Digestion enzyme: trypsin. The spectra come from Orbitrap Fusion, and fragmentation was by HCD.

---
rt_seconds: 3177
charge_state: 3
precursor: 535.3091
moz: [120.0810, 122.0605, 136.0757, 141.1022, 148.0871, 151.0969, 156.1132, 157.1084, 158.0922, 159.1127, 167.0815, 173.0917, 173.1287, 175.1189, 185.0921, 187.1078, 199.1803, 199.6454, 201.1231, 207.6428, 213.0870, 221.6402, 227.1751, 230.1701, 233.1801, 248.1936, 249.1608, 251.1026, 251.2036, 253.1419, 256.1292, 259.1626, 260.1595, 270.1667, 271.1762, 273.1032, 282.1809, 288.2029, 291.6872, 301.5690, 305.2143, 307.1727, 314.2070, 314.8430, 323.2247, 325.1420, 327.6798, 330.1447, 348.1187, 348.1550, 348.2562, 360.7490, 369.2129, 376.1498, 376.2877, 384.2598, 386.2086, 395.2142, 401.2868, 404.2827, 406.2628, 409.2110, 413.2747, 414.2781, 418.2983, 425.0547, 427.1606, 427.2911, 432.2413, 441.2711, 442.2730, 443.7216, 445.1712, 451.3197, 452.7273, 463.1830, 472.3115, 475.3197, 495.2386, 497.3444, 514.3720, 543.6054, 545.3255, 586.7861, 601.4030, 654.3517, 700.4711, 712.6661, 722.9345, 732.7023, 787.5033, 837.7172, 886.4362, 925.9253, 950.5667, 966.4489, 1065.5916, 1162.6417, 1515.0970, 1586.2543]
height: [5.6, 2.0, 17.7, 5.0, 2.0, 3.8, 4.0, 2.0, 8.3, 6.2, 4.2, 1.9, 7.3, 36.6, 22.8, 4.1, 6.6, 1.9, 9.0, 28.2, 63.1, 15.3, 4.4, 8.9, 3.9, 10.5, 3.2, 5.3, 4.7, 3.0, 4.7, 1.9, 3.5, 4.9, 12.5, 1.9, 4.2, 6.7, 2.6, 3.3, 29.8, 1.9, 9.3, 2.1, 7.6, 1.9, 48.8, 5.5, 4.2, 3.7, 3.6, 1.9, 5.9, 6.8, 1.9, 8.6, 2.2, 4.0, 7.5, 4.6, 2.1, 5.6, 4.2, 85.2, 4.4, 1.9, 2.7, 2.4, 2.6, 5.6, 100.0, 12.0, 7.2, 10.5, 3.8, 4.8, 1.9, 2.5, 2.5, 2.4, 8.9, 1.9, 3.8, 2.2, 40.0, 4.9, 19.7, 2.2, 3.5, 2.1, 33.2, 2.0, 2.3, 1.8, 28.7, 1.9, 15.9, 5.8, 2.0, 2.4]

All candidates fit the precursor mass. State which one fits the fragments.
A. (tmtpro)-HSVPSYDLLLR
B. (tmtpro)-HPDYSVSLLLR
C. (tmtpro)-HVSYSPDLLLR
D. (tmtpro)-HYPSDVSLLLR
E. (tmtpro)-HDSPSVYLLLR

It is B, (tmtpro)-HPDYSVSLLLR.

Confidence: 0.99
Assignments:
imm(Y)	136.0757
y1-H2O	157.1084
y1-NH3	158.0922
internal SV-CO	159.1127
internal SL-CO	173.1287
y1	175.1189
internal PD-CO	185.0921
internal SV	187.1078
internal LL-CO	199.1803
internal SL	201.1231
internal PD	213.0870
b1++	221.6402
internal LL	227.1751
internal YS	251.1026
b2++	270.1667
y2-NH3	271.1762
y2	288.2029
cleaved tag	305.2143
internal SLL	314.2070
b3++	327.6798
internal PDY	376.1498
y3-NH3	384.2598
y3	401.2868
b4++	409.2110
internal VSLL	413.2747
a1	414.2781
internal SLLL	427.2911
b1	442.2730
b5-H2O++	443.7216
b5++	452.7273
internal PDYS	463.1830
y4-NH3	497.3444
y4	514.3720
y5	601.4030
b3	654.3517
y6	700.4711
y7	787.5033
b5-H2O	886.4362
y8	950.5667
y9	1065.5916
y10	1162.6417